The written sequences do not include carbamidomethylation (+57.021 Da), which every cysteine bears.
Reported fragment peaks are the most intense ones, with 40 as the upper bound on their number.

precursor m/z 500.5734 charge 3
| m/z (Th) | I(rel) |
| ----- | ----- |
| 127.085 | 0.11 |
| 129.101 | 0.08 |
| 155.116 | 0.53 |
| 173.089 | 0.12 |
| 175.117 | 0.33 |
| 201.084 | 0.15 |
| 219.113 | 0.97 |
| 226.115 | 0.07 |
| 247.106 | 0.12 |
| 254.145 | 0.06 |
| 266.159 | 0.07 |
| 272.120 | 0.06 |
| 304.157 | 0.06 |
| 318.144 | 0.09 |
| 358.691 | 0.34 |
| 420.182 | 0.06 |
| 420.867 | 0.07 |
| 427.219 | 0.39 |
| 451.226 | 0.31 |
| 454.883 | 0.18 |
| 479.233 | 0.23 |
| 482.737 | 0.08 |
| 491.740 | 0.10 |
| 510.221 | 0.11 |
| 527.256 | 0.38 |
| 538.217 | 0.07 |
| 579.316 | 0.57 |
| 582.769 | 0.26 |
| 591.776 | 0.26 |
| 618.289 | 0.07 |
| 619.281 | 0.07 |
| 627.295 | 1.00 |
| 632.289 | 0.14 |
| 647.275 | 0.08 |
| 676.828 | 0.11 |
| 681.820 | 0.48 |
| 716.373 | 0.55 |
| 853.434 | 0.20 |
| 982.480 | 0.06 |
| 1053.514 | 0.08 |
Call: M[Oxidation]VAEAEHHKFER (near certain)
Modified residues: oxidation on M1
Molecular formula: C64H98N20O20S
Precursor mass error: -0.2 ppm
Backbone bonds with an ion: 11 of 11
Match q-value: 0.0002
Residues whose order the peaks leave open: none
Fragment ions: y1 = 175.12 | y2 = 304.16 | y3 = 451.23 | y3^2+ = 226.12 | y4 = 579.32 | y5 = 716.37 | y5^2+ = 358.69 | y6 = 853.43 | y6^2+ = 427.22 | y7 = 982.48 | y7^2+ = 491.74 | y8 = 1053.51 | y8^2+ = 527.26 | y9^2+ = 591.78 | y10^2+ = 627.30 | y11^2+ = 676.83 | b2 = 247.11 | b3 = 318.14 | y7-H2O^2+ = 482.74 | y9-H2O^2+ = 582.77 | y10-H2O^2+ = 618.29 | b3-CH4SO = 254.15 | a2 = 219.11 | precursor-CH4SO^3+ = 479.23 | int AE-CO = 173.09 | int AE = 201.08 | int HK = 266.16 | int AEA = 272.12

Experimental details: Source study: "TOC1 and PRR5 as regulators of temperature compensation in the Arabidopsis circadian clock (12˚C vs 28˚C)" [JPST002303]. In terms of species, the sample is from Arabidopsis thaliana. Protease for the digest: trypsin. Note that the data were acquired on Orbitrap Exploris 480 with HCD fragmentation.